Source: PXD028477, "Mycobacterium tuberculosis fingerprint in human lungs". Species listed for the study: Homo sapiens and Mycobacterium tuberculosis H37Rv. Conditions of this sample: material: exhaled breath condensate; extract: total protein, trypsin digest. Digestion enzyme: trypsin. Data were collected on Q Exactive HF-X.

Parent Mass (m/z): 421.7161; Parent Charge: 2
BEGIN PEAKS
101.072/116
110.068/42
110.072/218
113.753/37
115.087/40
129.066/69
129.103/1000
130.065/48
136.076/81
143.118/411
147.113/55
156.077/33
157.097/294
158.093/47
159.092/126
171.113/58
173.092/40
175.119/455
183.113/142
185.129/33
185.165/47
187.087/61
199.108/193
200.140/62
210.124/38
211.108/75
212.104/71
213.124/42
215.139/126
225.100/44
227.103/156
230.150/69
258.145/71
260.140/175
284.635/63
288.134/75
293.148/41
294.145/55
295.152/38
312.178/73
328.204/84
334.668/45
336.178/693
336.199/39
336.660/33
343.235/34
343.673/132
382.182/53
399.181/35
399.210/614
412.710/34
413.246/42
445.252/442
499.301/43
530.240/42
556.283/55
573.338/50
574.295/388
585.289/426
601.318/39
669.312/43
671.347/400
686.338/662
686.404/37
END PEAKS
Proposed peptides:
1. GVTWSHR: near certain, 99%
Modified residues: none; Precursor mass error: -2.2 ppm; Intensity explained: 51%; Bond coverage: 5 of 6; From protein: Conserved protein (Rv0332, O07256); Protein positions: 207-213; Protein's organism: Mycobacterium tuberculosis; Neutral mass: 841.418 Da
Annotated peaks: 110.072: immonium H; 129.103: a2; 157.097: b2; 158.093: y1-17; 159.092: immonium W; 175.119: y1; 225.100: int SH; 230.150: a3; 258.145: b3; 260.140: int TW-28; 284.635: y4-17^2+; 288.134: int TW; 293.148: y4^2+; 295.152: y2-17; 312.178: y2; 334.668: y5-18^2+; 343.673: y5^2+; 382.182: y3-17; 399.210: y3; 412.710: p-18^2+; 585.289: y4; 669.312: y5-17; 686.338: y5